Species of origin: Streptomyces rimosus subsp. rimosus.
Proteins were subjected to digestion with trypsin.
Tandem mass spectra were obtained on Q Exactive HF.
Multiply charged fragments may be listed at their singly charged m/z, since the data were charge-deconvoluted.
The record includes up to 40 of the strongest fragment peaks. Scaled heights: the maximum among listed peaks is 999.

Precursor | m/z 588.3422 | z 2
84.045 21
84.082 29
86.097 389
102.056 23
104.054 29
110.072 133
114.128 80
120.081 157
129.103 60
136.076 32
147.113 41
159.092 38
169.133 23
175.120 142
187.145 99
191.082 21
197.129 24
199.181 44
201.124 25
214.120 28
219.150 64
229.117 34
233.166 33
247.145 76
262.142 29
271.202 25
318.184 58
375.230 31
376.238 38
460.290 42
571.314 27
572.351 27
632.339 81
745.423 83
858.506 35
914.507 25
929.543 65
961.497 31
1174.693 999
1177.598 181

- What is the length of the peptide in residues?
  Its length is 11 residues.

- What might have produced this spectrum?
  VFALLGDATLR, 99%

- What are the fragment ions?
  L/I immonium at 86.097, F immonium at 120.081, y(1) at 175.120, y(7) at 745.423, y(6) at 632.339, b(2) at 247.145, y(9) at 929.543, a(2) at 219.150, b(3) at 318.184, y(4) at 460.290, y(8) at 858.506

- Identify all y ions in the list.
  y1, y4, y6, y7, y8 and y9.